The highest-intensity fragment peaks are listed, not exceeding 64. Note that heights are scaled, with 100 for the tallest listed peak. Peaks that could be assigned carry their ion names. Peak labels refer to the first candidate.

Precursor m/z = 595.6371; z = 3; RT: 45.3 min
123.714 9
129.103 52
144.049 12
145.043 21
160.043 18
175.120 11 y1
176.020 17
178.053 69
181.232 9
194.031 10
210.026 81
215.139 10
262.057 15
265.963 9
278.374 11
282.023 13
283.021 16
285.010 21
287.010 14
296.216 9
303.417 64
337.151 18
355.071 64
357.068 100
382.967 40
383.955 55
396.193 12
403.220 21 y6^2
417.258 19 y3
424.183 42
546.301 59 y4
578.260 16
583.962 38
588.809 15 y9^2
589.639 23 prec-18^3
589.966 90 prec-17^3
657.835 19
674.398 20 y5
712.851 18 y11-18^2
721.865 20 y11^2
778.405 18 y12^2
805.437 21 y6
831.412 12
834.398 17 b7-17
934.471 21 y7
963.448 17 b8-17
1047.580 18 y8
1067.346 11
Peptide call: QTIEHEIEMKEKNR [99%]
Modifications: none
Chemical formula: C74H125N23O26S
Share of listed intensity explained: 31%
Cleavages seen: 10 of 13
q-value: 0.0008
Order not fixed by the main ion series: Q1-T2, E4-H5, K12-N13

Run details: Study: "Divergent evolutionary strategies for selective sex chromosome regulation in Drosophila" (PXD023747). Source species: Drosophila virilis. Sample details: treatment: FLAG pull-down of MSL2vir-FLAG; extract: anti-FLAG affinity purification, on-bead tryptic digest. Protease used: trypsin. The instrument in this experiment was Q Exactive HF; ions were fragmented by HCD.